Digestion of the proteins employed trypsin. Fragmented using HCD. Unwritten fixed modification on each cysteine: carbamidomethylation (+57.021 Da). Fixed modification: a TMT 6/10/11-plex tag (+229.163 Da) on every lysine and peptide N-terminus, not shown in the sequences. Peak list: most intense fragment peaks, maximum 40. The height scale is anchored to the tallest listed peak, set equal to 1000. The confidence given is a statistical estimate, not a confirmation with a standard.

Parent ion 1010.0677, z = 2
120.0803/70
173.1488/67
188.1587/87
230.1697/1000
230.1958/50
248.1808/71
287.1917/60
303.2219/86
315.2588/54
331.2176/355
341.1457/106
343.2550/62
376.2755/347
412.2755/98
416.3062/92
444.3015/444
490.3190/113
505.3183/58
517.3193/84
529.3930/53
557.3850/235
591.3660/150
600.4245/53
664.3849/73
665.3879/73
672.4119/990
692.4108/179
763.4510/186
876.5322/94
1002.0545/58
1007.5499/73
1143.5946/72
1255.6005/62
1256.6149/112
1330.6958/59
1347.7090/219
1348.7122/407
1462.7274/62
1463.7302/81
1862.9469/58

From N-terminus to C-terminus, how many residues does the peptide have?
14 residues in total.

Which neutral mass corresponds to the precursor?
Subtract 1.00728 from the m/z and multiply the result by 2: 2018.121 Da.

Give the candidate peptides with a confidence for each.
TLIDPENMLATTNK (confidence 0.99)

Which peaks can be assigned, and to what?
whole tag (230.17); a1 (303.22); b1 (331.22); PEN internal (341.15); y1 (376.28); a2 (416.31); b2 (444.30); y2 (490.32); a3 (529.39); b3 (557.39); y3 (591.37); b4 (672.41); y4 (692.41); y5 (763.45); y6 (876.53); b8 (1143.59); y10-NH3 (1330.70); y10 (1347.71); y11 (1462.73); y11 isotope (1463.73)